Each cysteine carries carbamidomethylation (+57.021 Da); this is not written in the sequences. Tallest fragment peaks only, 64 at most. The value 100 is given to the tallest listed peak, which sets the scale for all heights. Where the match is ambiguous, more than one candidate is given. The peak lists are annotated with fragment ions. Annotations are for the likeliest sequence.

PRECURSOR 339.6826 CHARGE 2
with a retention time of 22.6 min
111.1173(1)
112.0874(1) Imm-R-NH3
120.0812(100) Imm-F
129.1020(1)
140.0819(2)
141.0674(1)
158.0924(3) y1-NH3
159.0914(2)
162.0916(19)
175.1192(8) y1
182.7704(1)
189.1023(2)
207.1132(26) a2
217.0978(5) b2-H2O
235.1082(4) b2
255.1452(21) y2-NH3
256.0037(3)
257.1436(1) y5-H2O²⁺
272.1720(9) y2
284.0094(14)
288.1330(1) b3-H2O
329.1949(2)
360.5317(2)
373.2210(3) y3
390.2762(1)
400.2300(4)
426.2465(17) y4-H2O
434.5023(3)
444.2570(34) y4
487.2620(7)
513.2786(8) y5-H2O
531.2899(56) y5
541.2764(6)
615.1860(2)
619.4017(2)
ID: FSATPR 99%
Modified residues: none; Chemical formula: C30H47N9O9; Precursor mass error: +1.4 ppm; Matched intensity: 80%; Protein match: 26S proteasome regulatory subunit 7 (PSMC2, P35998)

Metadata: Material from Homo sapiens was analysed. The proteins were cleaved with trypsin. Fragmentation by HCD.